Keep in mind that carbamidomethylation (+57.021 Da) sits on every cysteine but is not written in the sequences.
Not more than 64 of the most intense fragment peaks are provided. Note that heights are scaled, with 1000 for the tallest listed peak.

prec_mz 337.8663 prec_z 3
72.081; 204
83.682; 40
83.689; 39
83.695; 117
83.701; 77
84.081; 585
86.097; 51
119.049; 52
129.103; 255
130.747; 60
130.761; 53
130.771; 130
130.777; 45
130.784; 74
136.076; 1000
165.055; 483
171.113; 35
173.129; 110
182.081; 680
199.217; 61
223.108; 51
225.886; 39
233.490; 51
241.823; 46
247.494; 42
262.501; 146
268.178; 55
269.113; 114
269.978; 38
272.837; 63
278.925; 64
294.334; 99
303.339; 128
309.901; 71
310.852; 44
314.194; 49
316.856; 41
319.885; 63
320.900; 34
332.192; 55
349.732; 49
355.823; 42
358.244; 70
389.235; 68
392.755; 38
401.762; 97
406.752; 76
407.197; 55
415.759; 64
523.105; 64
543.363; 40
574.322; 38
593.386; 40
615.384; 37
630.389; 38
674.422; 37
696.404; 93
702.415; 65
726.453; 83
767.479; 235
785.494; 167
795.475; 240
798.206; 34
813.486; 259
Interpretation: KKTGKTVSY
How sure: 99%
Chemical formula: C45H78N12O14
Calculated monoisotopic mass: 1010.5760 Da
Error: +1.0 ppm
Backbone bonds with an ion: 5 of 8
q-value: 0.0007
Measured neutral mass: 1010.577 Da
Interpreted peaks: {"imm(Y)": 136.076, "y1": 182.081, "imm(K-NH3)": 84.081, "b8-NH3": 813.486, "b2++": 129.103, "imm(V)": 72.081, "y2": 269.113, "b7-NH3": 726.453, "b8-H2O++": 406.752, "b3": 358.244, "b8++": 415.759, "precursor-NH3+++": 332.192, "b6-NH3++": 314.194, "b5": 543.363, "b3-NH3++": 171.113}

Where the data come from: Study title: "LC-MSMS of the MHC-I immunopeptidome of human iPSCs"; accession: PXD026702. Taxonomy: Homo sapiens. Cell pellets lysed in detergent buffer, MHC-I complexes immunoprecipitated with W6/32 beads, acid-eluted, peptides desalted on C18 stage tips; nanoLC C18 (56 or 106 min gradient) on Q Exactive HF, positive mode, top-20 DDA. The peptides were not produced by a protease digestion step. Instrument for these spectra: Q Exactive HF.